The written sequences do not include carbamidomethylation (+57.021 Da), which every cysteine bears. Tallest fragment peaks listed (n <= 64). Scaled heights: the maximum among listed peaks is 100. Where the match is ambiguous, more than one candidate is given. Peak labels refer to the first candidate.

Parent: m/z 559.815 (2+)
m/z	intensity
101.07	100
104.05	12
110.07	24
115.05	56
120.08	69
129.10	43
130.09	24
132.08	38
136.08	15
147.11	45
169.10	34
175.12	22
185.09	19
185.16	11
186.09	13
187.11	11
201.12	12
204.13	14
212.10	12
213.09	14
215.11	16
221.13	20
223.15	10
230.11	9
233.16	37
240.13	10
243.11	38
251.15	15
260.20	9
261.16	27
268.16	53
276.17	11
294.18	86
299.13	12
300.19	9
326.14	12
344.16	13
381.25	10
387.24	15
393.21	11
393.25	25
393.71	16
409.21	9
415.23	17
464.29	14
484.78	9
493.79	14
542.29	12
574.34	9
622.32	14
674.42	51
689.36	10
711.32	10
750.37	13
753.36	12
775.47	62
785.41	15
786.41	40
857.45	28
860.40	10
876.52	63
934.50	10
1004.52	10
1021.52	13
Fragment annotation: {"101.07": "imm(Q)", "294.18": "y2", "120.08": "imm(F)", "876.52": "y8", "775.47": "y7", "115.05": "b2", "268.16": "internal PAV", "674.42": "y6", "147.11": "y1", "129.10": "y1-H2O", "243.11": "b3", "393.25": "y3", "130.09": "y1-NH3", "415.23": "internal PAVF", "215.11": "a3", "493.79": "y9-H2O++", "464.29": "y4", "344.16": "b4", "326.14": "b4-H2O", "276.17": "y2-H2O", "381.25": "internal LPAV"}
Plausible peptides:
1. GGQTTLPAVFK (prob. 98%)
Modified residues: none | Elemental formula: C51H83N13O15 | Backbone bonds with an ion: 8 of 10 | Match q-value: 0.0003 | Protein: 60S ribosomal protein L4-like (LOC116300912, A0A6P8IGA8) | Protein positions: 17-27 | Measured neutral mass: 1117.615 Da | Residues the ladder does not order: L6-P7

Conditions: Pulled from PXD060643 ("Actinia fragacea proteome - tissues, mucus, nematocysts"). Sample origin: Actinia fragacea. The sample: material: nematocysts; extract: SDT buffer protein extract, trypsin digest. Protease used: trypsin. Run on Q Exactive HF.